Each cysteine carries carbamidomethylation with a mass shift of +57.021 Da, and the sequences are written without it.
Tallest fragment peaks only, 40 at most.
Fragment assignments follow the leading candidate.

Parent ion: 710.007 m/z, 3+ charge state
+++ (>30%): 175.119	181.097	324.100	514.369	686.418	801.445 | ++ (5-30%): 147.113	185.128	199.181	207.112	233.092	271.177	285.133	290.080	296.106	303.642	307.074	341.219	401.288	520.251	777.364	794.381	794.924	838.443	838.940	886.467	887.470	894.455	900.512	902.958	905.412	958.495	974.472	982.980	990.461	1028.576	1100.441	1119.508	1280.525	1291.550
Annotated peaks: 175.119 is y1 +R, 401.288 is y3 +LL, 514.369 is y4 +L, 686.418 is y6 +GD, 801.445 is y7 +D, 900.512 is y8 +V, 1028.576 is y9 +Q, 794.924 is y13^2, 838.443 is y14^2 +S, 902.958 is y15^2 +E, 982.980 is y16^2 +C, 324.100 is b2 +YC, 1100.441 is b8, 271.177 is y2-NH3, 894.455 is y15-NH3^2, 974.472 is y16-NH3^2, 296.106 is a2, 290.080 is int(CE), 520.251 is int(ESFR), 838.940 is y14^2 M+1
Proposed peptide: YCESFREQQVDGDLLLR, very high
Modified residues: only the fixed ones
Formula: C91H142N26O31S
Share of listed intensity explained: 60%
Backbone bonds with an ion: 11 of 16
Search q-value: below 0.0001
Taxon: Homo sapiens
Residues the ladder does not order: F5-Q8, G12-D13

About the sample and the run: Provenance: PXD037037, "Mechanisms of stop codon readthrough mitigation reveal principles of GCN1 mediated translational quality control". Species listed for the study: Caenorhabditis elegans and Homo sapiens. The digest was prepared with trypsin. Which instrument and fragmentation? Q Exactive HF and HCD.